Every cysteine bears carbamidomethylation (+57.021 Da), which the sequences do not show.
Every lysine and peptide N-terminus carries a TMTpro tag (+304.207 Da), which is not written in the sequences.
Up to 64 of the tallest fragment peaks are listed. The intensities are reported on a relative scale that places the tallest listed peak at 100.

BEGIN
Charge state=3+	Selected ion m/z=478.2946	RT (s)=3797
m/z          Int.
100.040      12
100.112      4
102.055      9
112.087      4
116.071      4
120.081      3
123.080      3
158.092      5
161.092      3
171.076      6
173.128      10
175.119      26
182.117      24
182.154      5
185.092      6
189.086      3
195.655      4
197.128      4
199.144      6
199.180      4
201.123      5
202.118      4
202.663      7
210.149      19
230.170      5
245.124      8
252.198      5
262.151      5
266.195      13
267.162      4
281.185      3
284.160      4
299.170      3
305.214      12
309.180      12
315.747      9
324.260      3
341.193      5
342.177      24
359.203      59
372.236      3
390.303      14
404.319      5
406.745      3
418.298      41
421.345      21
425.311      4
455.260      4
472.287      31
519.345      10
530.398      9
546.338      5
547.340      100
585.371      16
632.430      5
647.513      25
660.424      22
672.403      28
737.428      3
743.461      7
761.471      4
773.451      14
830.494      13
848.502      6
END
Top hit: IEITSLLPSR (almost certain, 99%)
Chemical formula: C58[13C]7H114N14[15N]2O19
Monoisotopic mass: 1431.8622 Da
Matched intensity: 68%
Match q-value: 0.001
From protein: Nucleoporin Nup43 (NUP43, Q8NFH3)
Residues the ladder does not order: none
Peak annotations: [(102.06, "immonium E"), (112.09, "immonium R-NH3"), (158.09, "y1-NH3"), (161.09, "internal TS-CO"), (171.08, "internal TS-H2O"), (173.13, "internal SL-CO"), (175.12, "y1"), (185.09, "internal PS"), (189.09, "internal TS"), (201.12, "internal SL"), (245.12, "y2-NH3"), (262.15, "y2"), (305.21, "intact tag"), (341.19, "y3-H2O"), (342.18, "y3-NH3"), (359.20, "y3"), (390.30, "a1"), (418.30, "b1"), (455.26, "y4-NH3"), (472.29, "y4"), (519.35, "a2"), (547.34, "b2"), (585.37, "y5"), (632.43, "a3"), (660.42, "b3"), (672.40, "y6"), (743.46, "b4-H2O"), (761.47, "b4"), (773.45, "y7"), (830.49, "b5-H2O"), (848.50, "b5")]

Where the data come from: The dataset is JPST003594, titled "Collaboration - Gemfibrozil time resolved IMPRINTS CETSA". Sample: Homo sapiens. Experimental condition: strain: PC3; fraction: 17. Proteolytic enzyme: trypsin. Mass spectrometer Q Exactive, fragmentation HCD.